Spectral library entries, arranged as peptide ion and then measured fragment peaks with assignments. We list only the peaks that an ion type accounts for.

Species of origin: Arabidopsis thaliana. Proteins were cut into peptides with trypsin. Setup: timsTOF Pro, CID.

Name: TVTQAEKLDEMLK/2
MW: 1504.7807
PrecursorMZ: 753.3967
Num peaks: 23
201.126 6 b2
302.171 2 b3
391.234 3 y3
430.235 6 b4
494.274 2 y8-H2O++
501.276 4 b5
520.282 1 y4
538.797 6 y9++
594.312 3 y10-NH3++
614.802 3 b11-H2O++
630.321 6 b6
635.318 9 y5
671.842 3 b12-NH3++
702.885 6 y12++
744.882 4 precursor-NH3++
758.428 2 b7
871.513 2 b8
876.494 2 y7
1005.531 6 y8
1076.579 5 y9
1115.584 2 b10
1305.690 49 y11
1505.807 100 precursor
ID confidence: 0.99